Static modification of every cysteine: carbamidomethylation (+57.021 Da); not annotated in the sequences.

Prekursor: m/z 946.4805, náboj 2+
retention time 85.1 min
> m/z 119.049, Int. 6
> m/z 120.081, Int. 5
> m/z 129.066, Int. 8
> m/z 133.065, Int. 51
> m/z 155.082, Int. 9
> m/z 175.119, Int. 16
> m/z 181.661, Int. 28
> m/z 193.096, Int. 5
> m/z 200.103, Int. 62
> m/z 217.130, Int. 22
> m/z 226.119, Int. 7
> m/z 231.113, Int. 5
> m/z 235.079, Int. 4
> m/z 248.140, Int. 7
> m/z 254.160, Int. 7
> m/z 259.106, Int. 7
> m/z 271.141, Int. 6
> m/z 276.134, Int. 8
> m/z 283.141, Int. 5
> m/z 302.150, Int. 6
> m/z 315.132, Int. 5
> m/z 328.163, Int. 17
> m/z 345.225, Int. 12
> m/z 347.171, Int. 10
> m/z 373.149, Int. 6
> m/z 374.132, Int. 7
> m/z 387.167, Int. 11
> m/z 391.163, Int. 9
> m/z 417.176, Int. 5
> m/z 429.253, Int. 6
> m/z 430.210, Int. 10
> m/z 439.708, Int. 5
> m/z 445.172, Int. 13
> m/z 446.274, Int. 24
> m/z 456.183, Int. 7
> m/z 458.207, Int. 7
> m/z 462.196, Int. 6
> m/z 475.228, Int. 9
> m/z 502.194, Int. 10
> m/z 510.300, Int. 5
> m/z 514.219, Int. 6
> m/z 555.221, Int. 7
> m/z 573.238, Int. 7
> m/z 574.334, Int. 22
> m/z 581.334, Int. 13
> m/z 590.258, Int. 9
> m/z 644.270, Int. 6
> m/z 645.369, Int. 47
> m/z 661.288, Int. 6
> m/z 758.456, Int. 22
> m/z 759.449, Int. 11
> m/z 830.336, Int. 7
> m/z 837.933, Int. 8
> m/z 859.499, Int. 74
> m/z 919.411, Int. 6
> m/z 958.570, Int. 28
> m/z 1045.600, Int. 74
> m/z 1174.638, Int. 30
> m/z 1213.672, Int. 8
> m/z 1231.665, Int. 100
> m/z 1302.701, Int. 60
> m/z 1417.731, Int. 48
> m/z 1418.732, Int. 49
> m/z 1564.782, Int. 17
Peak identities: 175.119 [y1], 345.225 [y3], 446.274 [y4], 574.334 [y5], 645.369 [y6], 758.456 [y7], 859.499 [y8], 958.570 [y9], 1045.600 [y10], 1174.638 [y11], 1231.665 [y12], 1302.701 [y13], 1417.731 [y14], 1564.782 [y15], 129.066 [b2], 200.103 [b3], 328.163 [b4], 475.228 [b5], 590.258 [b6], 661.288 [b7], 837.933 [y16-18^2+], 458.207 [b5-17], 573.238 [b6-17], 644.270 [b7-17], 830.336 [b9-17], 248.140 [int QF-28], 271.141 [int AAQ], 276.134 [int QF], 347.171 [int AQF], 391.163 [int QFD], 462.196 [int AQFD], 120.081 [immonium F], 1418.732 [y14 iso1]
Match: GAAQFDAGESVTLAQTGLR - confident
Chemical formula: C80H130N24O29
Error: +1.5 ppm
Cleavages seen: 16 of 18
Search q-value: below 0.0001
Organism: Mycobacterium tuberculosis
Observed mass: 1890.946 Da
Order not fixed by the main ion series: G1-A2, G17-L18

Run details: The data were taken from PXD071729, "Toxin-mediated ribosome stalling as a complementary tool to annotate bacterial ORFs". Sample: Mycobacterium tuberculosis H37Rv. Cleaved with trypsin. The instrument used was Orbitrap Eclipse.